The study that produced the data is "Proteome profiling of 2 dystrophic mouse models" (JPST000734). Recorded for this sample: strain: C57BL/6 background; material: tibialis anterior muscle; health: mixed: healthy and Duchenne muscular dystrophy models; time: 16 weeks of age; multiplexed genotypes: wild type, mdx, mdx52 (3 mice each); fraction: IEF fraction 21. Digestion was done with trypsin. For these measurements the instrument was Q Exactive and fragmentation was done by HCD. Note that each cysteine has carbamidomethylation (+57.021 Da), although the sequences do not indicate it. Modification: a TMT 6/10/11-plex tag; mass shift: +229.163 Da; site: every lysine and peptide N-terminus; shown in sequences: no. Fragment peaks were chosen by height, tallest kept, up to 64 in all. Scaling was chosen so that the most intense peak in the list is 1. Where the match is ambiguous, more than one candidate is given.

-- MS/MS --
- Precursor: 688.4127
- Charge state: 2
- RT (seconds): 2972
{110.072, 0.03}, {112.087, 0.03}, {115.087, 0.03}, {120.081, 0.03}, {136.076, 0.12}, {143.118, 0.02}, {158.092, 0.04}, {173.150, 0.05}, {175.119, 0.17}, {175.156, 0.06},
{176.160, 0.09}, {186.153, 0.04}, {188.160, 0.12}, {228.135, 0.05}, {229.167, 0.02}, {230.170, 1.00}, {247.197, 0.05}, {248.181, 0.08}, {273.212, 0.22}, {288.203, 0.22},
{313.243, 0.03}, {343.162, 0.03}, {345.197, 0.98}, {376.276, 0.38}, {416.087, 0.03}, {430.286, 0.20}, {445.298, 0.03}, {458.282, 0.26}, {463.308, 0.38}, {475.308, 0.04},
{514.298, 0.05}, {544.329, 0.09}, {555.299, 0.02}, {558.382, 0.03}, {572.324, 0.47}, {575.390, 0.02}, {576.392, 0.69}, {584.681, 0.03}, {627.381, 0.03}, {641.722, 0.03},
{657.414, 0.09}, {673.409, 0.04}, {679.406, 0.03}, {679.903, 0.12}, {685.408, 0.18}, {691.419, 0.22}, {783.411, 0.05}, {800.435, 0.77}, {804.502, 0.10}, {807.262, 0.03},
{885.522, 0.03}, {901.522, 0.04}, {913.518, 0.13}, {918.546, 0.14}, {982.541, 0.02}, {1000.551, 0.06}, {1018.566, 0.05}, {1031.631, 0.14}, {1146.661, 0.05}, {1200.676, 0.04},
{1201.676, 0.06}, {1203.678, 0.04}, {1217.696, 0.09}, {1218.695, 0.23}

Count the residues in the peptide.
Its length is 8 residues.

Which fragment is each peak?
376.276 y1 +K; 463.308 y2 +S; 576.392 y3 +L; 691.419 y4 +D; 804.502 y5 +L; 918.546 y6 +N; 1031.631 y7 +L; 345.197 b1 +D; 458.282 b2 +L; 572.324 b3 +N; 685.408 b4 +L; 800.435 b5 +D; 913.518 b6 +L; 1000.551 b7 +S; 445.298 y2-H2O; 558.382 y3-H2O; 673.409 y4-H2O; 901.522 y6-NH3; 555.299 b3-NH3; 783.411 b5-NH3; 982.541 b7-H2O; 430.286 a2; 544.329 a3; 657.414 a4; 885.522 a6; 679.406 p-H2O^2+; 679.903 p-NH3^2+; 228.135 internal-LN; 343.162 internal-NLD; 230.170 tag ion

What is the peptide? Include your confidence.
1. DLNLDLSK, probability 99%

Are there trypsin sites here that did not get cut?
It has none.